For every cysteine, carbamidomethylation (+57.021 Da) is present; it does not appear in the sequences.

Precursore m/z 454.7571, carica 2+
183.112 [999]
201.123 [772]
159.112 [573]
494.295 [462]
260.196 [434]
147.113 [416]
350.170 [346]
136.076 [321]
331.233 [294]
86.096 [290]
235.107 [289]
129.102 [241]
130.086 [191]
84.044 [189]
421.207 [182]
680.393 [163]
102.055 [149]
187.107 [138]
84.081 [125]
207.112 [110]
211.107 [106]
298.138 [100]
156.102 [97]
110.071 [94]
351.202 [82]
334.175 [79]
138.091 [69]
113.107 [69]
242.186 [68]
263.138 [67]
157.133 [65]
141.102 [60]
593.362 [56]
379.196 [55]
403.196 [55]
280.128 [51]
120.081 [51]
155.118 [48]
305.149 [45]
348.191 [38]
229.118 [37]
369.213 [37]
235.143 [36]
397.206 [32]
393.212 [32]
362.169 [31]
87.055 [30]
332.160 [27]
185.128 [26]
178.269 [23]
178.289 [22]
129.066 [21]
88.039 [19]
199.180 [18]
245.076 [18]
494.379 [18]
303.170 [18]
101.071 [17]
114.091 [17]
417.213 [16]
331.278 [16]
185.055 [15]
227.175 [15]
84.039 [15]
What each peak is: [(147.113, "y1"), (260.196, "y2"), (331.233, "y3"), (494.295, "y4"), (593.362, "y5"), (680.393, "y6"), (229.118, "b2"), (129.102, "y1-H2O"), (130.086, "y1-NH3"), (242.186, "y2-H2O"), (211.107, "b2-H2O"), (298.138, "b3-H2O"), (397.206, "b4-H2O"), (102.055, "a1"), (201.123, "a2"), (157.133, "internal-AL-CO"), (159.112, "internal-VS-CO"), (185.128, "internal-AL"), (187.107, "internal-VS"), (207.112, "internal-YA-CO"), (235.107, "internal-YA"), (235.143, "internal-VY-CO"), (263.138, "internal-VY"), (332.160, "internal-SVY-H2O"), (334.175, "internal-VYA"), (348.191, "internal-YAL"), (350.170, "internal-SVY"), (421.207, "internal-SVYA"), (84.044, "Imm-E-H2O"), (84.081, "Imm-K-NH3"), (86.096, "Imm-L/I"), (136.076, "Imm-Y")]
Candidate: EVSVYALK (0.99)
Modifications: none | Molecular formula: C42H69N9O13 | Calculated monoisotopic mass: 907.5015 Da | Share of listed intensity explained: 75%

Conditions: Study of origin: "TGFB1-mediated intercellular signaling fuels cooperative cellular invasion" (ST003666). Species: Homo sapiens. Experimental condition: material: conditioned medium; strain: leader subpopulation. The peptides come from proteins digested with trypsin. Fragmentation by HCD; spectra measured on Thermo Orbitrap Fusion Lumos Tribrid.